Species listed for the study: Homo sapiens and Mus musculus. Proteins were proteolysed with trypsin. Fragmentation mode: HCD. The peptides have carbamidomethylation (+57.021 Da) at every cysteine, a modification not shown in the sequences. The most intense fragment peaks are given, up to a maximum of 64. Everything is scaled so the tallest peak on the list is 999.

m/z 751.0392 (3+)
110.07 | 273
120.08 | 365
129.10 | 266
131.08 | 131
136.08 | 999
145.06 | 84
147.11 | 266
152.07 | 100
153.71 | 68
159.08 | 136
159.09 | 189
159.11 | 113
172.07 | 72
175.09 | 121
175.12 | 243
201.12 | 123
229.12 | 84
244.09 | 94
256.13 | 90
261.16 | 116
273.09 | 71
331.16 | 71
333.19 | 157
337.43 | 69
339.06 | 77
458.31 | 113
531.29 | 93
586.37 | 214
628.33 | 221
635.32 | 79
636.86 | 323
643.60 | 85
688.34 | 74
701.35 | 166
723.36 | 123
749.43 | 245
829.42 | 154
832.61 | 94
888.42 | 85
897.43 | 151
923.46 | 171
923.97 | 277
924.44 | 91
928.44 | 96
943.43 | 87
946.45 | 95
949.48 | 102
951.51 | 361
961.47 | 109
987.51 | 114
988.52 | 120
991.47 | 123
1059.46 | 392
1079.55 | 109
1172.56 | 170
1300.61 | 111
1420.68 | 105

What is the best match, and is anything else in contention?
SREQTVQDDLQW(ox)YQALVR
Est. probability: 90%

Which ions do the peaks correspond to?
136.08 (imm(Y)), 159.09 (imm(W)), 175.12 (y1), 458.31 (y4), 586.37 (y5), 701.35 (b6), 749.43 (y6), 829.42 (b7), 897.43 (b14²⁺), 951.51 (y7), 1059.46 (b9), 1079.55 (y8), 1172.56 (b10), 1300.61 (b11)

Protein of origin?
Metabotropic glycine receptor (Gpr158, Q8C419, Mus musculus), residues 145 to 162.

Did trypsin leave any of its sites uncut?
1, located after R2.

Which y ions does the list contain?
y1, y4, y5, y6, y7 and y8.

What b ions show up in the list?
b6, b7, b9, b10, b11 and b14.